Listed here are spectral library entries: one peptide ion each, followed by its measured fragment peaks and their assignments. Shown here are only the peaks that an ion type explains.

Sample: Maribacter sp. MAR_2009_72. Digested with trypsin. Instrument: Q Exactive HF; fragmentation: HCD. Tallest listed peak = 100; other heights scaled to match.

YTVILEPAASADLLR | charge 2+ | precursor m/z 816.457
136.076 18 imm Y
175.119 7 y1+
185.165 5 internal VI-CO
199.181 7 internal IL-CO
201.123 5 internal TV
213.160 4 internal VI
227.176 7 internal IL
237.123 4 a2+
243.134 6 internal LE
247.108 19 b2-H2O+
265.118 8 b2+
314.210 4 internal TVI
346.177 31 b3-H2O+
364.187 11 b3+
401.289 6 y3+
449.277 7 a4+
457.259 3 y9++
459.261 3 b4-H2O+
477.270 6 b4+
674.387 5 y6+
745.417 3 y7+
913.510 100 y9+
1024.544 5 y10-H2O+
1042.552 27 y10+
1155.637 32 y11+
1268.721 11 y12+
1367.795 3 y13+
Assignment confidence: 0.99